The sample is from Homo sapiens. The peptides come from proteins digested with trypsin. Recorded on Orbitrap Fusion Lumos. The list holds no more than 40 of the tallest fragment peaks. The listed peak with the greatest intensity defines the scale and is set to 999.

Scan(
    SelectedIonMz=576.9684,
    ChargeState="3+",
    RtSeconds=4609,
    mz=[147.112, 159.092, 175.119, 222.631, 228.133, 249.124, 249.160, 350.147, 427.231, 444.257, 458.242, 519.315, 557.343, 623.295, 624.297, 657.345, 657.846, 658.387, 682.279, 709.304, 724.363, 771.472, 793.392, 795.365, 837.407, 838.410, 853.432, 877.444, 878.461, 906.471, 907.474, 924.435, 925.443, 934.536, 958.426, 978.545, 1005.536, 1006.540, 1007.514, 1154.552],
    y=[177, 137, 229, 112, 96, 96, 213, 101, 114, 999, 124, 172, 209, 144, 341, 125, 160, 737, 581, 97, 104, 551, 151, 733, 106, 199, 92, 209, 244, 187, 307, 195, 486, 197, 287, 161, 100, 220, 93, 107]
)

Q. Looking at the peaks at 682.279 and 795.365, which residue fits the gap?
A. The peaks are 113.086 apart, matching leucine or isoleucine (L/I) with residue mass 113.084.

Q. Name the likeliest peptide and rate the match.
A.
1. HVDDTNLYLTIPTAR (prob. 99%)

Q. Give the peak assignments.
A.
* 444.257 = y4
* 658.387 = y6
* 795.365 = b7
* 682.279 = b6
* 771.472 = y7
* 958.426 = b8
* 175.119 = y1
* 557.343 = y5
* 934.536 = y8
* 427.231 = y4-17
* 222.631 = y4^2+
* 1154.552 = b10-18
* 228.133 = internal-NL

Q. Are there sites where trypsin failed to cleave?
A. Missed cleavages: none.

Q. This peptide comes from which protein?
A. Retinol-binding protein 3 (RBP3, P10745), residues 1182 to 1196.